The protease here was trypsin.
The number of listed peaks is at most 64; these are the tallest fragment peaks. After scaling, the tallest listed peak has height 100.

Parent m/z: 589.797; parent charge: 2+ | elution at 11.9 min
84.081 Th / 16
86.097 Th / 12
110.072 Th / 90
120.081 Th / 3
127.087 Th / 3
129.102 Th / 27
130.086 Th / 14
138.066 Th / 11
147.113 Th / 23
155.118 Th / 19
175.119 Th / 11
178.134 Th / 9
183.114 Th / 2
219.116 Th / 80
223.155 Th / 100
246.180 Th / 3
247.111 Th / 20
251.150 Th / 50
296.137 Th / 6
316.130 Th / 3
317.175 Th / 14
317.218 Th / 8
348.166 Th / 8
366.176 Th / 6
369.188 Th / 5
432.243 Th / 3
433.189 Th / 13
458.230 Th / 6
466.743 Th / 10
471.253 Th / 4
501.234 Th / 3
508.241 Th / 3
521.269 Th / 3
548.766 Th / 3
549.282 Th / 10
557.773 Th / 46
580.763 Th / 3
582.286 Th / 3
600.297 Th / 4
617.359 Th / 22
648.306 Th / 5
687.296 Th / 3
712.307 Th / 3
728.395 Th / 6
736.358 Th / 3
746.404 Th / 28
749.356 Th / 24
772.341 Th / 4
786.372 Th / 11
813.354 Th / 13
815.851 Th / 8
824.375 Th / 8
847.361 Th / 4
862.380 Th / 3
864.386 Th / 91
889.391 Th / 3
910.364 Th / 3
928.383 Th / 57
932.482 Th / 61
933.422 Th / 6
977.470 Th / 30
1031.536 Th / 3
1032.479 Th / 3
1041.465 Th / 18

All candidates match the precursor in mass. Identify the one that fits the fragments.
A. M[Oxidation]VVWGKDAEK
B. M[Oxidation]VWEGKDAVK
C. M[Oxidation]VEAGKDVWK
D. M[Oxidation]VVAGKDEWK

B - M[Oxidation]VWEGKDAVK. Ion types: b and y; matched: 6 for A, 14 for B, 6 for C and 6 for D.

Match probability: 0.99
Fragment annotation:
- 84.08: K-NH3 immonium
- 129.10: y1-H2O
- 130.09: y1-NH3
- 147.11: y1
- 183.11: b2-CH4SO
- 219.12: a2
- 246.18: y2
- 247.11: b2
- 317.22: y3
- 369.19: b3-CH4SO
- 432.24: y4
- 433.19: b3
- 458.23: y8-NH3 2+
- 466.74: y8 2+
- 617.36: y6
- 728.40: y7-H2O
- 746.40: y7
- 862.38: b7
- 932.48: y8
- 933.42: b8
- 1031.54: y9
- 1032.48: b9